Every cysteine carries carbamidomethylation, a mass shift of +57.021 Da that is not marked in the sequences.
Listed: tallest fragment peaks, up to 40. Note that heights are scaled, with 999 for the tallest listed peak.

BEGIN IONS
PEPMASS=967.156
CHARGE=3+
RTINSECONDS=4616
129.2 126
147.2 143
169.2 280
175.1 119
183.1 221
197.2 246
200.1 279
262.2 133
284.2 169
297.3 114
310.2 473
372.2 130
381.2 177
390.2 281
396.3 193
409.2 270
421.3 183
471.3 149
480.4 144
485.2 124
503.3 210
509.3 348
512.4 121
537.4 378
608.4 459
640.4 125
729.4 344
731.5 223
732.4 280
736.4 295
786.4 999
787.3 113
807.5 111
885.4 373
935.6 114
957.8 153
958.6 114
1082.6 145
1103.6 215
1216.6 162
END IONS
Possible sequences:
1. AQPVLVQPGQTGAM[+15.9949]TSTLW[+31.9898]VGPEIQDK, 85%
Bonds covered: 15 of 26 | Observed mass: 2898.446 Da | Order taken from the database: A1-Q2, P8-T17, P22-E23
Assignments: 129.2 -> y1-H2O, 147.2 -> y1, 183.1 -> b2-NH3, 200.1 -> b2, 262.2 -> y2, 297.3 -> b3, 372.2 -> y3-H2O, 390.2 -> y3, 396.3 -> b4, 485.2 -> y4-H2O, 503.3 -> y4, 509.3 -> b5, 608.4 -> b6, 729.4 -> y6, 736.4 -> b7, 786.4 -> y7, 787.3 -> y7 isotope, 885.4 -> y8, 1082.6 -> y20^2+, 1103.6 -> y9, 1216.6 -> y10

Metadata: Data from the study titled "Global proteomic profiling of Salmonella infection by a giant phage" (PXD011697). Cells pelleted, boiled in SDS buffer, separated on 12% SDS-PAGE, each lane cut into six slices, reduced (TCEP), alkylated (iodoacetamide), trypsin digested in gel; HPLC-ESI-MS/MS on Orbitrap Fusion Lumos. The sample: organism: Salmonella enterica serovar Typhimurium; material: cells; medium: M9CA medium with glucose. The proteins underwent trypsin digestion. Analysis was carried out on Orbitrap Fusion Lumos. Fragment m/z values are accurate only to about 0.5.